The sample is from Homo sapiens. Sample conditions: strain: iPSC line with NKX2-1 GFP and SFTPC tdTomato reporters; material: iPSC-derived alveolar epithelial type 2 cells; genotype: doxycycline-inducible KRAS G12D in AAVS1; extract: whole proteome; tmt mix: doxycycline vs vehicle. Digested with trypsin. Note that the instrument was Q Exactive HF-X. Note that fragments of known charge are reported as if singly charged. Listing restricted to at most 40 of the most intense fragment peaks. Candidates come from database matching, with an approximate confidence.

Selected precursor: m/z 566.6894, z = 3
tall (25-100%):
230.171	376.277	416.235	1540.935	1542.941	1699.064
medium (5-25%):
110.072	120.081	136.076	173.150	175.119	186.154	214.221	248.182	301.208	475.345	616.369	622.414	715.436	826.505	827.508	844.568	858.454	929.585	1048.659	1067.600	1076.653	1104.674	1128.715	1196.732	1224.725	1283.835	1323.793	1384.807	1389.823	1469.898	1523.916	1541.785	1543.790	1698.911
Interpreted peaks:
376.277 y1+
475.345 y2+
622.414 y3+
826.505 y5+
301.208 b1+
416.235 b2+
929.585 b5+
1076.653 b6+
1048.659 a6+
120.081 imm F
230.171 tag ion
Leading candidate: (tmt)-ADK(tmt)VGFFVK(tmt)
Estimated probability: 0.99
Mods: a TMT 6/10/11-plex tag on the N-terminus, a TMT 6/10/11-plex tag on K3 and a TMT 6/10/11-plex tag on K9
Calculated mass: 1697.0485 Da
Error: -1.2 ppm
Matched intensity: 35%
Bonds covered: 7 of 8
Neutral mass: 1697.046 Da
Stretches of unproven order: K3-V4